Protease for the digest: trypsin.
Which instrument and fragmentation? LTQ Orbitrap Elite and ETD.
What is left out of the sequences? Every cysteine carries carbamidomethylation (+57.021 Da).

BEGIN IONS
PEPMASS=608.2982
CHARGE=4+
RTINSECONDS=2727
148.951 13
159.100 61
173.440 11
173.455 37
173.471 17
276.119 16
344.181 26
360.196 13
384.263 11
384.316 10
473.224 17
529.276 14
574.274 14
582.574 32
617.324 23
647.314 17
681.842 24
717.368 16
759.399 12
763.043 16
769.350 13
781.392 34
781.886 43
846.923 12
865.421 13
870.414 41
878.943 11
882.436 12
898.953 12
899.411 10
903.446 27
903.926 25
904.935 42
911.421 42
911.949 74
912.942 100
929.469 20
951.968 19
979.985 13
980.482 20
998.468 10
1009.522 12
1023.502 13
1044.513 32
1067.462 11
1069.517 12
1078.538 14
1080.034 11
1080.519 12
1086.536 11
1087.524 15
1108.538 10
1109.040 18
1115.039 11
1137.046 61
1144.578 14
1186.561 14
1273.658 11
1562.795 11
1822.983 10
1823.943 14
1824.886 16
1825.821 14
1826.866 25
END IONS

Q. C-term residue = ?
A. Residue: arginine (R).

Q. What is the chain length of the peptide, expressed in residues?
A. A total of 24 residues.

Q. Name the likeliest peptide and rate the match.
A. EERPREPPGPAEAQAPAGTEAGGR - 0.99

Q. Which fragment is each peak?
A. 159.10 is z1 | 276.12 is c2 | 344.18 is z4 | 473.22 is z5 | 529.28 is c4 | 574.27 is z6 | 617.32 is c11^2 | 647.31 is y7 | 681.84 is c12^2 | 717.37 is c13^2 | 781.39 is c14^2 | 865.42 is c16^2 | 870.41 is z10 | 929.47 is c18^2 | 951.97 is z20^2 | 979.99 is c19^2 | 980.48 is c19^2 M+1 | 998.47 is z11 | 1044.51 is c20^2 | 1069.52 is z12 | 1078.54 is z22^2 | 1080.03 is c21^2 | 1108.54 is c22^2 | 1109.04 is c22^2 M+1 | 1137.05 is c23^2

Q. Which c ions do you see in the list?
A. c2, c4, c11, c12, c13, c14, c16, c18, c19, c20, c21, c22 and c23.

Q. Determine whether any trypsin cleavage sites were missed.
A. Yes, 1: after R5.